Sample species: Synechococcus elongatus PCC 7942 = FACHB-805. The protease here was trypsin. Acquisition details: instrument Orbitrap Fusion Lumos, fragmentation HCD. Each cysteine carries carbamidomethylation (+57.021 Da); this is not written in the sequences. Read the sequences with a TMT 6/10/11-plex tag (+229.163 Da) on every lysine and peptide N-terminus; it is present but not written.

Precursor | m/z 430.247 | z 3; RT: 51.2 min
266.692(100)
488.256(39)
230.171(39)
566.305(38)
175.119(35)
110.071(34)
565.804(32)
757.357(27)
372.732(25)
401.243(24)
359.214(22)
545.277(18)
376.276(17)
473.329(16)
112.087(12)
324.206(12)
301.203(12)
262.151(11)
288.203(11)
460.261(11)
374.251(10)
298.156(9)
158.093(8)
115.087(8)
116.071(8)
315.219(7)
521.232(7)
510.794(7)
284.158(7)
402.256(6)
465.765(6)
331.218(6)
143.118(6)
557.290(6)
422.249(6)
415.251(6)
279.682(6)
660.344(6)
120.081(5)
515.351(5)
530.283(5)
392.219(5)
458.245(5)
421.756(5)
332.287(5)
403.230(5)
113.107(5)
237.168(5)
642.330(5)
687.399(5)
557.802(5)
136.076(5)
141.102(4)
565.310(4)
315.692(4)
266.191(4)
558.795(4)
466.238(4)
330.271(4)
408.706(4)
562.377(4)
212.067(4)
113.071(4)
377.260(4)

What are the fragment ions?
266.692: y(2)^2, 488.256: b(2), 230.171: tag ion, 175.119: y(1), 757.357: b(5), 401.243: y(5)^2, 359.214: b(1), 112.087: Imm-R-17, 324.206: y(3)^2, 460.261: a(2), 158.093: y(1)-17, 465.765: y(6)^2, 331.218: a(1), 515.351: y(2)-17, 642.330: b(4), 687.399: y(4)-17, 315.692: y(3)-17^2

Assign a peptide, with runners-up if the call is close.
EEPGN(+0.98)KR
Conf.: 99%
Competing matches: none

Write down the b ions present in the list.
b1, b2, b4 and b5.

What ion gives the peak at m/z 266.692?
m/z 266.692 is due to y(2)^2, that is, the last 2 residues (KR), charge 2+.

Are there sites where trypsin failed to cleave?
1 missed, following K6.

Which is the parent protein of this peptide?
Photosystem II extrinsic protein O (psbO, P11472), residues 82 to 88.